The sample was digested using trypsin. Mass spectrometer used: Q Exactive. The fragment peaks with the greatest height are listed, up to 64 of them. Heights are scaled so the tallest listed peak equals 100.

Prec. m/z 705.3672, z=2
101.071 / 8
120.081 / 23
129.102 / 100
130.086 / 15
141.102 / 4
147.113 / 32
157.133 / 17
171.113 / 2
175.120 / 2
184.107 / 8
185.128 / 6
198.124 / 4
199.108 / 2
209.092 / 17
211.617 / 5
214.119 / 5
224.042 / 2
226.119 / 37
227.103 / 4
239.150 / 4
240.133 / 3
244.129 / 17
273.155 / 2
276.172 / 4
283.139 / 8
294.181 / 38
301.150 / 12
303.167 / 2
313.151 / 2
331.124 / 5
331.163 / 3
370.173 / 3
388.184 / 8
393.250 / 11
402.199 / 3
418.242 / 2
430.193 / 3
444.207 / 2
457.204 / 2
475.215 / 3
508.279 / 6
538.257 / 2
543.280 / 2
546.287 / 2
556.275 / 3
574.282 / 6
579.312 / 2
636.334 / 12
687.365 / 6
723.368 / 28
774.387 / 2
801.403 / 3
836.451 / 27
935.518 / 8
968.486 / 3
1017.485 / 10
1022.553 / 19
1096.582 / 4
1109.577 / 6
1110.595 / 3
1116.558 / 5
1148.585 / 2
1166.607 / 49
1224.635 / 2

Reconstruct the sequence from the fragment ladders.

Converting the precursor at m/z 705.3672 (2+) to neutral mass gives 1408.720 Da.

The y ions, taken from the C-terminus, build up from water plus a proton (19.018):
y1 147.113: +128.095 = K
y2 294.181: +147.068 = F
y3 393.250: +99.069 = V
y4 508.279: +115.029 = D
y5 579.312: +71.033 = A
y6 636.334: +57.022 = G
y7 723.368: +87.034 = S
y8 836.451: +113.083 = L/I
y9 935.518: +99.067 = V
y10 1022.553: +87.035 = S
y11 1109.577: +87.024 = S
y12 1166.607: +57.030 = G
Remaining mass between the last y ion and MH+: 243.12 = perhaps D + K, or G + W, or R + S (order unknown)

b series, N-terminal end first, starting from the mass of a proton (1.007):
b2 244.129: +243.122 = perhaps D + K, or R + S (order unknown)
b3 301.150: +57.021 = G
b4 388.184: +87.034 = S
b5 475.215: +87.031 = S
b6 574.282: +99.067 = V
b7 687.365: +113.083 = L/I
b? 1017.485: +330.120 = a gap of unknown composition
b? 1116.558: +99.073 = V
Remaining mass between the last b ion and MH+ - H2O: 275.16 = perhaps F + K (order unknown)

These steps get as far as [243.122]GSSVLSGADVFK, leaving the gaps open. Read L as L or I.

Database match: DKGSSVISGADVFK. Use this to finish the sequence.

DK accounts for the 243.122 gap (calc. 243.122).
The peptide's calculated mass is 1408.720 Da.

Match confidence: 0.99
Interpreted peaks: 120.081 (immonium F), 129.102 (y1-H2O), 130.086 (y1-NH3), 147.113 (y1), 226.119 (b2-H2O), 227.103 (b2-NH3), 244.129 (b2), 273.155 (a3), 276.172 (y2-H2O), 283.139 (b3-H2O), 294.181 (y2), 301.150 (b3), 331.124 (internal-SGAD), 331.163 (internal-GSSV), 370.173 (b4-H2O), 388.184 (b4), 393.250 (y3), 457.204 (b5-H2O), 475.215 (b5), 508.279 (y4), 546.287 (y11-H2O++), 556.275 (b6-H2O), 574.282 (b6), 579.312 (y5), 636.334 (y6), 687.365 (b7), 723.368 (y7), 836.451 (y8), 935.518 (y9), 1017.485 (b11), 1022.553 (y10), 1109.577 (y11), 1116.558 (b12), 1148.585 (y12-H2O), 1166.607 (y12)